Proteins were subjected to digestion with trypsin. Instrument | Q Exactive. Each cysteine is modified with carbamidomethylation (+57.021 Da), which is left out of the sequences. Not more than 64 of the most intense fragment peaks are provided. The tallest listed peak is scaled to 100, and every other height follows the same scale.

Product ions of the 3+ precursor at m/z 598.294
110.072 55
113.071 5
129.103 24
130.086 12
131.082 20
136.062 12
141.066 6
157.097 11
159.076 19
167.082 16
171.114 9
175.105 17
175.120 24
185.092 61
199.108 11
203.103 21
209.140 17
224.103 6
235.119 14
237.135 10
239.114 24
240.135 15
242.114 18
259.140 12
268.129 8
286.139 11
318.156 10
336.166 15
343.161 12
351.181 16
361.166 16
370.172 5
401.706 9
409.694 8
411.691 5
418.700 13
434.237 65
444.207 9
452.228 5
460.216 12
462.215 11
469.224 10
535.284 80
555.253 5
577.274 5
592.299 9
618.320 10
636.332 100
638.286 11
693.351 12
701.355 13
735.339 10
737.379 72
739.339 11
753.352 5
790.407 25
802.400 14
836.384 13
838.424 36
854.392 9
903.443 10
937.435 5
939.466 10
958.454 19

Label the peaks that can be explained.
{"175.120": "y1+ +R", "434.237": "y4+ +GTT", "535.284": "y5+ +T", "636.332": "y6+ +T", "737.379": "y7+ +T", "838.424": "y8+ +T", "939.466": "y9+ +T", "199.108": "b2+ +TP", "336.166": "b3+ +H", "753.352": "b8+", "854.392": "b9+ +T", "259.140": "y2-NH3+", "618.320": "y6-H2O+", "318.156": "b3-H2O+", "577.274": "b6-H2O+", "735.339": "b8-H2O+", "836.384": "b9-H2O+", "418.700": "b9-H2O++", "937.435": "b10-H2O+", "469.224": "b10-H2O++", "171.114": "a2+", "592.299": "precursor-H2O+++", "131.082": "internal TG-CO", "141.066": "internal TG-H2O", "159.076": "internal TG", "185.092": "internal TT-H2O", "203.103": "internal TT", "235.119": "internal PH", "239.114": "internal HT", "110.072": "imm. H"}

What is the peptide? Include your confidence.
1) TPHTGTTGTTTTTTGTTR	99%